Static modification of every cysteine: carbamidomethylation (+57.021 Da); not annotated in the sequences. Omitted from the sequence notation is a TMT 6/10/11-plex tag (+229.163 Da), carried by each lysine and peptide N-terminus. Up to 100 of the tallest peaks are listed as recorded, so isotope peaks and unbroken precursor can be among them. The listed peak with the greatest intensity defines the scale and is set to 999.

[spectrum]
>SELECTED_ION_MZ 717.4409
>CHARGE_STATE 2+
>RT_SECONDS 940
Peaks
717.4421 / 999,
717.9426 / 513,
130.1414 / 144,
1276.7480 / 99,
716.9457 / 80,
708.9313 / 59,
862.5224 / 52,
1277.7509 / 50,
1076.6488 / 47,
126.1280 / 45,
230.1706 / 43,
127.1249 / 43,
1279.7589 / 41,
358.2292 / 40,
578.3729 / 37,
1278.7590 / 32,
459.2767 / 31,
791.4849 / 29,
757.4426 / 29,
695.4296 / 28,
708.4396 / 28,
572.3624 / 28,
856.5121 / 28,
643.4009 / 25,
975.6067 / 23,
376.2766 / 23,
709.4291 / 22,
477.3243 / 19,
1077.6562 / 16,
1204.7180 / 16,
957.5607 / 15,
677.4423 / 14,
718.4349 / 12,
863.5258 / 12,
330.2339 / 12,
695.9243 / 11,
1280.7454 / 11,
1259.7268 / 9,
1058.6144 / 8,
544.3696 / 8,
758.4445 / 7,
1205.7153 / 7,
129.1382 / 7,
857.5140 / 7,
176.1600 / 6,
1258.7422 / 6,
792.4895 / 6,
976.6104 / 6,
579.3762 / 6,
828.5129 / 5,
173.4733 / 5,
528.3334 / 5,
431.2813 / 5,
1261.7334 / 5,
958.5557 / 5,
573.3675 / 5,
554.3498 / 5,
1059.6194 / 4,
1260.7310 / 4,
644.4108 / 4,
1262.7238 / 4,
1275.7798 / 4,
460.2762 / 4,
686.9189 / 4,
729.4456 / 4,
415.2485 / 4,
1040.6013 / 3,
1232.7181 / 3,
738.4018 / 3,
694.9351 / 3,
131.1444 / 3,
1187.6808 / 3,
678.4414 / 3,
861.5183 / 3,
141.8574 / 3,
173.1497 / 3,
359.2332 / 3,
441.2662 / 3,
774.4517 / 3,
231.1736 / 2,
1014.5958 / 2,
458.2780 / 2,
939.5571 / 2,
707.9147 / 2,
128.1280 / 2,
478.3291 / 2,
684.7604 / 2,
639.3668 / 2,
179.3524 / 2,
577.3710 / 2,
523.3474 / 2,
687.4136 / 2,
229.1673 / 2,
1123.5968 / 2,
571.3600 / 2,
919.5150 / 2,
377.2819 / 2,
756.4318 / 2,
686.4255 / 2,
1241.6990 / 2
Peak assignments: 376.2766 (y(1) +K); 477.3243 (y(2) +T); 578.3729 (y(3) +T); 677.4423 (y(4) +V); 791.4849 (y(5) +N); 862.5224 (y(6) +A); 975.6067 (y(7) +I); 1076.6488 (y(8) +T); 358.2292 (b(1) +Q); 459.2767 (b(2) +T); 572.3624 (b(3) +I); 643.4009 (b(4) +A); 757.4426 (b(5) +N); 856.5121 (b(6) +V); 957.5607 (b(7) +T); 1058.6144 (b(8) +T); 774.4517 (y(5)-NH3); 441.2662 (b(2)-H2O); 554.3498 (b(3)-H2O); 939.5571 (b(7)-H2O); 1040.6013 (b(8)-H2O); 330.2339 (a(1)); 431.2813 (a(2)); 544.3696 (a(3)); 729.4456 (a(5)); 828.5129 (a(6)); 708.4396 (prec-H2O++); 708.9313 (prec-NH3++); 717.4421 (prec++); 230.1706 (cleaved tag); 126.1280 (reporter ion); 127.1249 (reporter ion); 128.1280 (reporter ion); 129.1382 (reporter ion); 130.1414 (reporter ion); 131.1444 (reporter ion); 231.1736 (cleaved tag isotope); 359.2332 (b(1) isotope); 377.2819 (y(1) isotope); 460.2762 (b(2) isotope); 478.3291 (y(2) isotope); 573.3675 (b(3) isotope); 579.3762 (y(3) isotope); 678.4414 (y(4) isotope); 709.4291 (prec-NH3++ isotope); 717.9426 (prec++ isotope); 758.4445 (b(5) isotope); 792.4895 (y(5) isotope); 857.5140 (b(6) isotope); 863.5258 (y(6) isotope); 958.5557 (b(7) isotope); 976.6104 (y(7) isotope); 1059.6194 (b(8) isotope); 1077.6562 (y(8) isotope)
Likeliest peptide: QTIANVTTK
Conf.: 0.99
Modified residues: only the fixed ones | Chemical formula: C57[13C]8H114N14[15N]2O19 | Calculated mass: 1432.8655 Da | Error: +1.2 ppm | Share of listed intensity explained: 83% | Bonds covered: 8 of 8 | Protein match: Small ribosomal subunit protein uS3c (rps3, Q08365) | Taxon: Chlamydomonas reinhardtii | Order taken from the database: none

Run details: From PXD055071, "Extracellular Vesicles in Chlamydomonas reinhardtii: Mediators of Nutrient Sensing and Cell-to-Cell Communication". Taxonomy: Chlamydomonas reinhardtii. Proteins were cut into peptides with trypsin. The mass spectrometer used was Orbitrap Fusion, with HCD as the fragmentation method.